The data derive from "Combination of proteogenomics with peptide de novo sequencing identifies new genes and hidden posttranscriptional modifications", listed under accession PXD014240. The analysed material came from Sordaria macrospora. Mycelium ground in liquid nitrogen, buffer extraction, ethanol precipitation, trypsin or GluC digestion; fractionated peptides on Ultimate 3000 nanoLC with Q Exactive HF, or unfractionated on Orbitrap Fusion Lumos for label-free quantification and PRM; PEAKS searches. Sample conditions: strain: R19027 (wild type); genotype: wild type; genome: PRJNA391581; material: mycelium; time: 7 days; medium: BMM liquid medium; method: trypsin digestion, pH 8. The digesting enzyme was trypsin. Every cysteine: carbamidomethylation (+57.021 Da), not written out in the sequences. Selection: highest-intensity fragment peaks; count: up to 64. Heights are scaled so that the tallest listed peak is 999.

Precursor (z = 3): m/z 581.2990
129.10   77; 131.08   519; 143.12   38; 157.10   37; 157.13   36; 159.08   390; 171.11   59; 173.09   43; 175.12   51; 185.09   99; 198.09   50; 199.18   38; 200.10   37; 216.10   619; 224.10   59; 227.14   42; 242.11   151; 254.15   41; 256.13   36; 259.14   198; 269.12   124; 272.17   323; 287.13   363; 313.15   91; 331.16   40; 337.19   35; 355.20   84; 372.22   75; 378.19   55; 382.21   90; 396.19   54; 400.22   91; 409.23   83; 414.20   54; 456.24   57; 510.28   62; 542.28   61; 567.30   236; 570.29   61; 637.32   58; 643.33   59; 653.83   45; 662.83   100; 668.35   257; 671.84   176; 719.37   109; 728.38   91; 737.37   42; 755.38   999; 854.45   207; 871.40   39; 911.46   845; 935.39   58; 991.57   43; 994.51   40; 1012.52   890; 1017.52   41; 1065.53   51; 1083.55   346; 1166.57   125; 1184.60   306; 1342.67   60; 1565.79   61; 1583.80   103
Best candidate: SAGALGTTATGVSTGTHPR (confident, 99%)
Chemical formula: C71H120N24O27 | Calculated mass: 1740.8755 Da | Error: -0.2 ppm | Matched intensity: 85% | Backbone bonds with an ion: 17 of 18 | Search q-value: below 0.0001 | Measured neutral mass: 1740.875 Da | Stretches of unproven order: S1-A2
Fragment ions: y1+ (175.12); y2+ (272.17); y3+ (409.23); y4+ (510.28); y5+ (567.30); y6+ (668.35); y7+ (755.38); y7++ (378.19); y8+ (854.45); y9+ (911.46); y9++ (456.24); y10+ (1012.52); y11+ (1083.55); y11++ (542.28); y12+ (1184.60); y13++ (643.33); y14+ (1342.67); y14++ (671.84); y15++ (728.38); y17+ (1583.80); b2+ (159.08); b3+ (216.10); b4+ (287.13); b5+ (400.22); y7-H2O+ (737.37); y10-H2O+ (994.51); y14-H2O++ (662.83); y17-H2O+ (1565.79); b3-H2O+ (198.09); b4-H2O+ (269.12); b5-H2O+ (382.21); a2+ (131.08); a4+ (259.14); a5+ (372.22); int(GV-CO) (129.10); int(LG-CO) (143.12); int(GV) (157.10); int(LG) (171.11); int(TA) (173.09); int(AGA) (200.10); int(GTTA) (331.16)